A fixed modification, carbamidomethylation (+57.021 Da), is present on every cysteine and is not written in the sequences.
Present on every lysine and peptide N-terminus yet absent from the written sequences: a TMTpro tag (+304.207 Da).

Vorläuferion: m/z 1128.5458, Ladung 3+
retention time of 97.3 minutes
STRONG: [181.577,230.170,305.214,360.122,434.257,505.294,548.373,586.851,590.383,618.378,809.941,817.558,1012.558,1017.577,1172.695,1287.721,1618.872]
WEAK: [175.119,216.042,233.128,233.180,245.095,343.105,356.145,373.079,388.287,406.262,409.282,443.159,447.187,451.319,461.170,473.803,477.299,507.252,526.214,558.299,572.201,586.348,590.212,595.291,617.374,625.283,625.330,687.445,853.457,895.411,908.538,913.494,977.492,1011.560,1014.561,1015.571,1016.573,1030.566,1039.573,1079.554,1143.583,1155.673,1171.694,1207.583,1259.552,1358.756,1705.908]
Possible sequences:
#1 EALPM[Oxidation]DTEVY[Phospho]ESPYADPEEIRPK, more likely than not
#2 EALPM[Oxidation]DT[Phospho]EVYESPYADPEEIRPK, less likely
Too few site-determining ions to place the modification firmly.
Protein: Tyrosine-protein kinase SYK (Syk, P48025); Taxon: Mus musculus
Interpreted peaks under the best match: 216.042 imm Y(ph); 245.095 PM[Oxidation] internal; 305.214 whole tag; 343.105 VY[Phospho] internal; 356.145 PEE internal; 360.122 PM[Oxidation]D internal; 373.079 Y[Phospho]E internal; 406.262 a1; 409.282 y4^2+; 434.257 b1; 447.187 PYAD internal; 451.319 y1; 461.170 PM[Oxidation]DT internal; 473.803 y5^2+; 477.299 a2; 505.294 b2; 548.373 y2; 586.851 y7^2+; 590.212 PM[Oxidation]DTE internal; 590.383 a3; 618.378 b3; 625.330 PEEIR internal; 687.445 y3-NH3; 809.941 y11^2+; 817.558 y4; 853.457 y12^2+; 913.494 b6-CH4SO; 977.492 b6; 1143.583 b8-CH4SO; 1155.673 y7-NH3; 1172.695 y7; 1207.583 b8; 1287.721 y8; 1358.756 y9; 1618.872 y11; 1705.908 y12

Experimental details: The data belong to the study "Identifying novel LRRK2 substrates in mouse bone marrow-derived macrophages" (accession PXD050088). The sample analysed here came from Mus musculus. Recorded for this sample: material: bone marrow-derived macrophages. Cleavage enzyme: trypsin. Spectra were acquired by HCD fragmentation; the instrument was Orbitrap Eclipse.